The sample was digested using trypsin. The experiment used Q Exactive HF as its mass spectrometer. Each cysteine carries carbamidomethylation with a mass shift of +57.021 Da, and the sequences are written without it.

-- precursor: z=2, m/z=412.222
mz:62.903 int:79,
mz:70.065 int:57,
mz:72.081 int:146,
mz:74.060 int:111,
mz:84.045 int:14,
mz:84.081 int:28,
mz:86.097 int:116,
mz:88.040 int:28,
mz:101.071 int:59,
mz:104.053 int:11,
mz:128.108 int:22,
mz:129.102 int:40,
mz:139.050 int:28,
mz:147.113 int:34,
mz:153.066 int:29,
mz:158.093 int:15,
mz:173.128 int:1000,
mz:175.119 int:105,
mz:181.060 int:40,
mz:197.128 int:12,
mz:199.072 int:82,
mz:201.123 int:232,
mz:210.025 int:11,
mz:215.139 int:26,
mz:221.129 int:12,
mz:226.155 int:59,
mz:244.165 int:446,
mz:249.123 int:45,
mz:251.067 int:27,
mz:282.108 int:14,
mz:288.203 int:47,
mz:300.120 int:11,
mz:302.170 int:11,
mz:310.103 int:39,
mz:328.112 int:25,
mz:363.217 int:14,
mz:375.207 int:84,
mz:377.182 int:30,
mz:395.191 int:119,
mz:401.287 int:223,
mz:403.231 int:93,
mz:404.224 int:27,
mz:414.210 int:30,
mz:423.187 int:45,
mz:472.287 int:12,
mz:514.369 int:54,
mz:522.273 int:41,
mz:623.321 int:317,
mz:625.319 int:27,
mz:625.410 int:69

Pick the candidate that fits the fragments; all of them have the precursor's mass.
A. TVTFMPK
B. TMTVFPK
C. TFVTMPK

Result: A, TVTFMPK.

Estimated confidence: 95%
Peaks accounted for: imm(P) (70.065) | imm(V) (72.081) | a1 (74.060) | imm(K-NH3) (84.081) | imm(M) (104.053) | y1-H2O (129.102) | y1 (147.113) | a2 (173.128) | b2 (201.123) | internal-TF-CO (221.129) | y2-H2O (226.155) | y2 (244.165) | internal-TF (249.123) | b3 (302.170) | y3 (375.207) | y4 (522.273) | y5 (623.321)